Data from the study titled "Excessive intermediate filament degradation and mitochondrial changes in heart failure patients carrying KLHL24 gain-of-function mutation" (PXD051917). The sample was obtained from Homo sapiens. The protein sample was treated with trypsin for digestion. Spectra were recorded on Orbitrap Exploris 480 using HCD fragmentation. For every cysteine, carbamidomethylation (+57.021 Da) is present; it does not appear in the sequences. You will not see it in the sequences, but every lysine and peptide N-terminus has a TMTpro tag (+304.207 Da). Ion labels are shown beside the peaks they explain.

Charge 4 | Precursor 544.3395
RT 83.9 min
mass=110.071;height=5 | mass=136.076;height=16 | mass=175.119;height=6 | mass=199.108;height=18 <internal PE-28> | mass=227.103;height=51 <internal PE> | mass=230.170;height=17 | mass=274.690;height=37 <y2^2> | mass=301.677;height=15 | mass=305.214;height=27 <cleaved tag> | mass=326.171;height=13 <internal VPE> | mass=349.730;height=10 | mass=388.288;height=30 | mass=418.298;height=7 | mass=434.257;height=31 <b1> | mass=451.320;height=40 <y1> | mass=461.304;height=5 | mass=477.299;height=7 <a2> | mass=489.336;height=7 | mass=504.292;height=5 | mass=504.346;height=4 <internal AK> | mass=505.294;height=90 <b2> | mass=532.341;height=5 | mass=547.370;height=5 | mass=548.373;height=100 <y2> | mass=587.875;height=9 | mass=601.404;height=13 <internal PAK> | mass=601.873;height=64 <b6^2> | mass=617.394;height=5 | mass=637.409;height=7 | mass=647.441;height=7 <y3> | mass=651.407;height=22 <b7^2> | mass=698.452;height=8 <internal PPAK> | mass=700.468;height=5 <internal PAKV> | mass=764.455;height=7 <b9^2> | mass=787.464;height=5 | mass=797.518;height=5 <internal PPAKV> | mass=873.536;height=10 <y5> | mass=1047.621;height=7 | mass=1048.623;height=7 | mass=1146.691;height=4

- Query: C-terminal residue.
  Lysine, i.e. K.

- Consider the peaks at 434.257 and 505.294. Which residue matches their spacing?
  gap=71.037; residue=alanine (A); residue mass=71.037

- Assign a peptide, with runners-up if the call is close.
  EAPPAKVPEVPK
Est. probability: 0.99
Runners-up: n/a

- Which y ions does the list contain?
  y1, y2, y3 and y5.

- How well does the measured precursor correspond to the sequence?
  With a calculated m/z of 544.3396, the error comes to -0.2 ppm.

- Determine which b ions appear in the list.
  b1, b2, b6, b7 and b9.

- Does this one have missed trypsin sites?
  Number missed: 1, directly after K6.